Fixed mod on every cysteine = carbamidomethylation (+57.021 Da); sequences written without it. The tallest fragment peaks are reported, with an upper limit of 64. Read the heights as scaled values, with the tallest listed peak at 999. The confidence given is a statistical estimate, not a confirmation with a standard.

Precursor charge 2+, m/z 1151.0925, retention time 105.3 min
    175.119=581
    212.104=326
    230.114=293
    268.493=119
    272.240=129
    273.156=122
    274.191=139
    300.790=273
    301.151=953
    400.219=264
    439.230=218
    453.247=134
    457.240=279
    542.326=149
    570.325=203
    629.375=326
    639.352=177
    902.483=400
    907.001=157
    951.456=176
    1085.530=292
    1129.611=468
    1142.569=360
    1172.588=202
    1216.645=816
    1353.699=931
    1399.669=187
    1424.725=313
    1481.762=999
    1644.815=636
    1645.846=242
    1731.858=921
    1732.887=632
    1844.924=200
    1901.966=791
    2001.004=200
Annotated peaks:
175.119 → y1
212.104 → b3-H2O
230.114 → b3
273.156 → a4
274.191 → y2
301.151 → b4
400.219 → b5
439.230 → b6-H2O
457.240 → b6
542.326 → a7
570.325 → b7
629.375 → y5
639.352 → b8-H2O
902.483 → y7
1085.530 → b12
1129.611 → y9
1142.569 → precursor-NH3++
1172.588 → b13
1216.645 → y10
1353.699 → y11
1399.669 → b15
1424.725 → y12
1481.762 → y13
1644.815 → y14
1731.858 → y15
1844.924 → y16
1901.966 → y17
2001.004 → y18
Leading candidate: ASAAVGLSYGAHSNLCINQIVR
Certainty: 99%
Modifications: only the fixed ones; Chemical formula: C98H161N31O31S; Calculated mass: 2300.1695 Da; Mass error: +0.4 ppm; Bonds covered: 15 of 21; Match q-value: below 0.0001; Species: Rattus norvegicus

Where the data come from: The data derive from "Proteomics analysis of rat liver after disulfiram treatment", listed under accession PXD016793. Organism: Rattus norvegicus. Recorded for this sample: strain: Sprague-Dawley; material: liver; treatment: disulfiram; dose: 100 mg/kg body weight; medium: standard diet; time: 12 weeks. The proteins had been digested by trypsin. The mass spectrometer used was Q Exactive, with HCD as the fragmentation method.